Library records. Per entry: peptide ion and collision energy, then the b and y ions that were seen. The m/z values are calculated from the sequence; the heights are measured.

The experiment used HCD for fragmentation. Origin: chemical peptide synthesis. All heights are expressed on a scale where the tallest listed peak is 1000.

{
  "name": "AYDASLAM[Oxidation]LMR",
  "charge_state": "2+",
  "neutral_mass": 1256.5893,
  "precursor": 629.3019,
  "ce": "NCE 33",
  "ms2": {"175.12": [529, "y1"],"235.11": [562, "b2"],"306.16": [153, "y2"],"350.13": [948, "b3"],"419.24": [147, "y3"],"421.17": [74, "b4"],"508.20": [31, "b5"],"566.28": [221, "y4"],"637.32": [687, "y5"],"750.40": [408, "y6"],"837.43": [715, "y7"],"908.47": [490, "y8"],"1023.50": [1000, "y9"],"1186.56": [26, "y10"]}
}

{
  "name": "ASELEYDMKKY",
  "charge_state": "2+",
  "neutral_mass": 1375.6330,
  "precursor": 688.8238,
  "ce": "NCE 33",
  "ms2": {"159.08": [485, "b2"],"182.08": [221, "y1"],"288.12": [794, "b3"],"310.18": [647, "y2"],"401.20": [235, "b4"],"424.20": [74, "y6 2+"],"438.27": [397, "y3"],"488.73": [59, "y7 2+"],"530.25": [147, "b5"],"545.27": [309, "y8 2+"],"569.31": [382, "y4"],"609.79": [132, "y9 2+"],"653.31": [353, "y10 2+"],"684.34": [412, "y5"],"693.31": [44, "b6"],"808.34": [59, "b7"],"847.40": [868, "y6"],"976.44": [1000, "y7"],"1089.53": [544, "y8"],"1218.57": [118, "y9"],"1305.60": [59, "y10"]}
}

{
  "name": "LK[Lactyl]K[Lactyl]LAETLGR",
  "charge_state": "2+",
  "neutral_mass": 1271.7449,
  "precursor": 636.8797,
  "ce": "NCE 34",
  "ms2": {"175.12": [103, "y1"],"232.14": [60, "y2"],"314.21": [282, "b2"],"345.22": [33, "y3"],"446.27": [125, "y4"],"480.28": [16, "y8 2+"],"514.32": [249, "b3"],"575.31": [135, "y5"],"580.34": [110, "y9 2+"],"627.41": [11, "b4"],"646.35": [471, "y6"],"698.44": [11, "b5"],"759.44": [674, "y7"],"928.53": [9, "b7"],"959.55": [1000, "y8"],"1159.67": [56, "y9"]}
}

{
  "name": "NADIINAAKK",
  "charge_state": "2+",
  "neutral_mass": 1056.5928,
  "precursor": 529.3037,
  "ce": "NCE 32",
  "ms2": {"147.11": [70, "y1"],"186.09": [710, "b2"],"275.21": [110, "y2"],"301.11": [350, "b3"],"346.24": [70, "y3"],"379.25": [60, "y7 2+"],"414.20": [130, "b4"],"417.28": [90, "y4"],"436.76": [80, "y8 2+"],"472.28": [160, "y9 2+"],"527.28": [60, "b5"],"531.32": [360, "y5"],"644.41": [680, "y6"],"712.36": [20, "b7"],"757.49": [380, "y7"],"872.52": [1000, "y8"],"943.56": [120, "y9"]}
}